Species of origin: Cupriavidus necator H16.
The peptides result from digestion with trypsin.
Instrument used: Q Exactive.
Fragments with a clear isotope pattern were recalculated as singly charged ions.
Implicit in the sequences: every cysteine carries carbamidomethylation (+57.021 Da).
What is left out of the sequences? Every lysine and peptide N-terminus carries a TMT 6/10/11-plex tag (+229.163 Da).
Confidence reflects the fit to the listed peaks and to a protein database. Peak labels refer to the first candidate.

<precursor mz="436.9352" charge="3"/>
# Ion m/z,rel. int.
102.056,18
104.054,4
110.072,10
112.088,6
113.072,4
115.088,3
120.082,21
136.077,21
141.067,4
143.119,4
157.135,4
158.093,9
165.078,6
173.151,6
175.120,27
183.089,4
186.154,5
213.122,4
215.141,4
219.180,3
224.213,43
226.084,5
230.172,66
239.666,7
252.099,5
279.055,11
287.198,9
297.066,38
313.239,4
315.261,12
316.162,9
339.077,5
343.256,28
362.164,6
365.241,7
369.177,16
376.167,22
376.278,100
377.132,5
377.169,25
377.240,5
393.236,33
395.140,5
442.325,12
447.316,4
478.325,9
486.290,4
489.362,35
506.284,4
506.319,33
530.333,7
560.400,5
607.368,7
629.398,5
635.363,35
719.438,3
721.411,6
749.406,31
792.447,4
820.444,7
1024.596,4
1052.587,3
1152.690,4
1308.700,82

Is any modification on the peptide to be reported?
Modifications to report: none.

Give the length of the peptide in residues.
Length: 7 residues.

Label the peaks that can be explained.
102.056 immonium E, 136.077 immonium Y, 230.172 tag ion, 365.241 a1+, 376.278 y1+, 393.236 b1+, 478.325 a2+, 489.362 y2+, 506.319 b2+, 560.400 y3+, 607.368 a3+, 635.363 b3+, 721.411 a4+, 749.406 b4+, 792.447 a5+, 820.444 b5+

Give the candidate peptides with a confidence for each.
YIENALK
Probability: 99%